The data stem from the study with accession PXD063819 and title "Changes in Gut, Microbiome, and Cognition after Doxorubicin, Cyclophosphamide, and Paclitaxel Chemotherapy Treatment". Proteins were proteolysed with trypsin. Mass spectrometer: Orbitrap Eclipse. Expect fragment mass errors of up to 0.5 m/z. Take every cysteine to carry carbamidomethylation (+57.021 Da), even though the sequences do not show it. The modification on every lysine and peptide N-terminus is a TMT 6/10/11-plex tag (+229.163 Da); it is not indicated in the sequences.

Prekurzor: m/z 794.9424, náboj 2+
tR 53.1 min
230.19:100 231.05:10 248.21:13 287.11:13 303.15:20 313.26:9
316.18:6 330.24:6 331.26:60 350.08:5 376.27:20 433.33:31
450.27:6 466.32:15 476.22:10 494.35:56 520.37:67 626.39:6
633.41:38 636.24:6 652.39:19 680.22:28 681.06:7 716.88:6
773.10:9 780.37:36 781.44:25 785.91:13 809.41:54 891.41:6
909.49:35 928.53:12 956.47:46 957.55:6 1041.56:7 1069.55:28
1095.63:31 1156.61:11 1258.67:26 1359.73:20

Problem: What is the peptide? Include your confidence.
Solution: TYWEFLSGK [confident, 99%]

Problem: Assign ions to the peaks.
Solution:
303.15: a1
331.26: b1
376.27: y1
433.33: y2
466.32: a2
476.22: b2-H2O
494.35: b2
520.37: y3
633.41: y4
652.39: a3
680.22: b3
681.06: b3 iso1
780.37: y5
785.91: p-H2O^2
809.41: b4
891.41: y6-H2O
909.49: y6
928.53: a5
956.47: b5
957.55: b5 iso1
1041.56: a6
1069.55: b6
1095.63: y7
1156.61: b7
1258.67: y8